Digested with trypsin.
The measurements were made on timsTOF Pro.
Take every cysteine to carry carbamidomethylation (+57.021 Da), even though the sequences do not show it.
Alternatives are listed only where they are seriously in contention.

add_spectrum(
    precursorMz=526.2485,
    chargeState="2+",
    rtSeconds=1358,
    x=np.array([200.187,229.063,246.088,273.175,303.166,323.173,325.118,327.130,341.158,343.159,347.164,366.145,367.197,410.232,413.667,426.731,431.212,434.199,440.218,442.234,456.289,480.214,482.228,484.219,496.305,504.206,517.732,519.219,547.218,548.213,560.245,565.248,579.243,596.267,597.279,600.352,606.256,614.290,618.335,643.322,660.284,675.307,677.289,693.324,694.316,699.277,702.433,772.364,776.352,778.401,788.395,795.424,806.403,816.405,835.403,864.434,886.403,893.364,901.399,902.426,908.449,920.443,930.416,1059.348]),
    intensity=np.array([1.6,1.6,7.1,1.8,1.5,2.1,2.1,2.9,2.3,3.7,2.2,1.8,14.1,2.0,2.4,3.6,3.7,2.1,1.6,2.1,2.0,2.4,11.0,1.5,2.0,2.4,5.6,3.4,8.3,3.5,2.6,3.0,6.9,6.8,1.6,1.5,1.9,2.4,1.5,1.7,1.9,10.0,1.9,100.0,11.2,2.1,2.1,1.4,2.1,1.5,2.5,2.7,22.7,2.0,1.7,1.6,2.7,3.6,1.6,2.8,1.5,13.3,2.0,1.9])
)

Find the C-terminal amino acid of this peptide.
It is lysine (K).

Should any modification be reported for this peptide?
No reportable modification.

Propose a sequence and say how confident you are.
MNLPNDGYK - 0.99

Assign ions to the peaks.
693.324: y6+
806.403: y7+
367.197: y3+
920.443: y8+
482.228: y4+
675.307: y6-H2O+
547.218: int PNDGY
246.088: b2+
579.243: y5-NH3+
596.267: y5+
517.732: precursor-NH3++
327.130: int PND
902.426: y8-H2O+
788.395: y7-H2O+
341.158: b3-H2O+
347.164: y6++
229.063: b2-NH3+